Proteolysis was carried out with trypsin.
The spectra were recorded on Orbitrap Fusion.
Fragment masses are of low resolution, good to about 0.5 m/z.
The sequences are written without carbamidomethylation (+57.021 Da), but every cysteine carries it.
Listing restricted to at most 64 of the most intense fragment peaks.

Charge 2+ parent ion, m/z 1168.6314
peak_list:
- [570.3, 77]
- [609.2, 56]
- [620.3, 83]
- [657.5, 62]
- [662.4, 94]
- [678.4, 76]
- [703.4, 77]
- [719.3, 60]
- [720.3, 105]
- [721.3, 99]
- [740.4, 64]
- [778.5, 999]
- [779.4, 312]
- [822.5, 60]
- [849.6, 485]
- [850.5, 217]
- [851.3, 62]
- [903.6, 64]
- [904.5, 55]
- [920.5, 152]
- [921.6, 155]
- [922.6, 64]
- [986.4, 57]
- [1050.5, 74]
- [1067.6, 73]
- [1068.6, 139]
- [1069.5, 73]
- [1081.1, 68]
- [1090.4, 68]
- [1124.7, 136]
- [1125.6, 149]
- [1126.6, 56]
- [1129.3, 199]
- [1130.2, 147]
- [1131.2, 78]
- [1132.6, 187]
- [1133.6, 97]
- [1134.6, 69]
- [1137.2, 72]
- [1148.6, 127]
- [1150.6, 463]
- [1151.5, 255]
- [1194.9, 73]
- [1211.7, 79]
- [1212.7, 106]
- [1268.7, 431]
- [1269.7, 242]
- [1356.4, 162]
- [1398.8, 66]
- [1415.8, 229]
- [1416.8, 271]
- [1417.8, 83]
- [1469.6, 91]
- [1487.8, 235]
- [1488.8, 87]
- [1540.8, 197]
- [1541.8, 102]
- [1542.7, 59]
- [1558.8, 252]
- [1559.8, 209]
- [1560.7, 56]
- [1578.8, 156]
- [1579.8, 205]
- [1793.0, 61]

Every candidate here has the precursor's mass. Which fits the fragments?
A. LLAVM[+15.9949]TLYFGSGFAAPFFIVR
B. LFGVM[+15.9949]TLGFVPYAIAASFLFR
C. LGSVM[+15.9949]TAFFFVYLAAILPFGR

Final answer: A, LLAVM[+15.9949]TLYFGSGFAAPFFIVR. Matched ions (b and y): 17 for A, 4 for B and 0 for C.

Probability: 0.99
Fragment matches: y6 778.5 | y7 849.6 | y12 1268.7 | y6 isotope 779.4 | b13 1416.8 | b15 1558.8 | b12 1269.7 | b14 1487.8 | y13 1415.8 | y7 isotope 850.5 | b15 isotope 1559.8 | b15-H2O 1540.8 | y14 1578.8 | b8 921.6 | y8 920.5 | b10 1125.6 | b9 1068.6 | y10 1124.7 | b11 1212.7 | b15-H2O isotope 1541.8 | b14 isotope 1488.8 | b13 isotope 1417.8 | y11 1211.7 | b9 isotope 1069.5 | y9 1067.6 | b8 isotope 922.6 | b7-H2O 740.4 | y16 1793.0 | b10 isotope 1126.6